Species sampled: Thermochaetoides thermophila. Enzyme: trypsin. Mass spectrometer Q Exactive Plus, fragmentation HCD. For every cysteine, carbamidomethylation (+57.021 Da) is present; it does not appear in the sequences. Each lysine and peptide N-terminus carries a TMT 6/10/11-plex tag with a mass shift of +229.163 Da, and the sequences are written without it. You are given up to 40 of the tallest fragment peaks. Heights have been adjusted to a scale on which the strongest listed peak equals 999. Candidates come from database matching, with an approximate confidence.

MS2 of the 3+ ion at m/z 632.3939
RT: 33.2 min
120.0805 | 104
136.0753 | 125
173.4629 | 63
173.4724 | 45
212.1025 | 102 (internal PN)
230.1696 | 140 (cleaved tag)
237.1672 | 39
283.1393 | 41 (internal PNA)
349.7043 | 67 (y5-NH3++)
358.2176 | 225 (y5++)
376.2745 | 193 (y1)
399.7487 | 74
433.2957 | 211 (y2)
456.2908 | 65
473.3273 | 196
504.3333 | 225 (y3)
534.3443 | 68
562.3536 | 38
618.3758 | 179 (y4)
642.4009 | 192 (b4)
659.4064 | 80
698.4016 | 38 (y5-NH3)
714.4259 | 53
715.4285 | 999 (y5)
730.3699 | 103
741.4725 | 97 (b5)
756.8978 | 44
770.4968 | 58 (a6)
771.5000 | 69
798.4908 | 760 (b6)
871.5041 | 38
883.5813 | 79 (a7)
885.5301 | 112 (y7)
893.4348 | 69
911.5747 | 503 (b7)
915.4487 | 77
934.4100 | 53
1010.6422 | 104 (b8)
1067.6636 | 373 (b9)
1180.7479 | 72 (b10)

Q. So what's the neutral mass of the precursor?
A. The calculation (m/z − 1.00728) × 3 returns 1894.160 Da.

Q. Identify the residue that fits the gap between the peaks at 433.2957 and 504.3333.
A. Observed 71.0376, residue mass 71.0371, matched to alanine (A).

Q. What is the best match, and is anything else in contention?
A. LLADVGLVGLPNAGK - 0.99